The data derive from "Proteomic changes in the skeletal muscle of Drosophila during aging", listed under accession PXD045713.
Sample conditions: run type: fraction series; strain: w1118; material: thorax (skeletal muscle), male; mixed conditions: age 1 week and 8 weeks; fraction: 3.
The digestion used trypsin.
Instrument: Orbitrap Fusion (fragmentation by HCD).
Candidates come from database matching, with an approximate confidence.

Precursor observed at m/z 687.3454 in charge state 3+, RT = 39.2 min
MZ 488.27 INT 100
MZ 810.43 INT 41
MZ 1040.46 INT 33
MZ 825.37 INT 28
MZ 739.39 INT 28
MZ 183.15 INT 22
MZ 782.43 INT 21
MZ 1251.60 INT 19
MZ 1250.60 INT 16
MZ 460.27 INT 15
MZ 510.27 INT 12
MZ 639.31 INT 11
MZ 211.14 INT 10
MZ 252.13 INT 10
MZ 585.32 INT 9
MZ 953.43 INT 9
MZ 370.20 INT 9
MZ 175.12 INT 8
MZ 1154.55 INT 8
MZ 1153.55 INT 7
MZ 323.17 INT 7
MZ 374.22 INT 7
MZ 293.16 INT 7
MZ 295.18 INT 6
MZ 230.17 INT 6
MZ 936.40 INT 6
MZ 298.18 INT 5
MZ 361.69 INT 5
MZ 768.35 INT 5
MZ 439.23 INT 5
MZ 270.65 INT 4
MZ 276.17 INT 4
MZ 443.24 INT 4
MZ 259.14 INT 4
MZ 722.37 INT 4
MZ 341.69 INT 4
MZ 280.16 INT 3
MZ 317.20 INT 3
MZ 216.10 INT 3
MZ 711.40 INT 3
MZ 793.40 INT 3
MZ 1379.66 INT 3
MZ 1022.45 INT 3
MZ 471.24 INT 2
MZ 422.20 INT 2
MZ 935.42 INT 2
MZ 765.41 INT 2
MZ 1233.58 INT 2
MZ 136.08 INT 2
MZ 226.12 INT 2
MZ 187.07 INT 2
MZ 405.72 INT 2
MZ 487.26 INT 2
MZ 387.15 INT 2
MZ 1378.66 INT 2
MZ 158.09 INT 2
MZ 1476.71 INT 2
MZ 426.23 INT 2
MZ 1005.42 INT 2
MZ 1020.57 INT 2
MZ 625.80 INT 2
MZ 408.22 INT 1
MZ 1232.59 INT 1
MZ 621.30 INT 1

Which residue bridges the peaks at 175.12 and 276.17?
They sit 101.05 apart, and that matches threonine (T) (residue mass 101.05).

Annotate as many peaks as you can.
- 175.12: y1 +R
- 276.17: y2 +T
- 439.23: y3 +Y
- 510.27: y4 +A
- 639.31: y5 +E
- 768.35: y6 +E
- 825.37: y7 +G
- 953.43: y8 +Q
- 1040.46: y9 +S
- 1153.55: y10 +L
- 1250.60: y11 +P
- 625.80: y11^2+
- 1378.66: y13 +GA
- 317.20: b1 +(+229.16)-S
- 374.22: b2 +G
- 488.27: b3 +N
- 585.32: b4 +P
- 739.39: b6 +PG
- 810.43: b7 +A
- 1020.57: b9 +PL
- 158.09: y1-17
- 259.14: y2-17
- 422.20: y3-17
- 621.30: y5-18
- 935.42: y8-18
- 936.40: y8-17
- 1022.45: y9-18
- 1232.59: y11-18
- 471.24: b3-17
- 722.37: b6-17
- 793.40: b7-17
- 460.27: a3
- 711.40: a6
- 782.43: a7
- 183.15: int PL-28
- 187.07: int GE
- 211.14: int PL
- 216.10: int SQ
- 226.12: int PGA
- 252.13: int PPG
- 280.16: int PLS-18
- 298.18: int PLS
- 323.17: int PPGA
- 387.15: int GEEA
- 426.23: int PLSQ
- 136.08: Imm-Y
- 230.17: cleaved tag
- 1154.55: y10 M+1
- 1233.58: y11-18 M+1
- 1251.60: y11 M+1
- 1379.66: y13 M+1

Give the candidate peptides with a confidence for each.
(+229.16)-SGNPPGAPLSQGEEAYTR
Certainty: 99%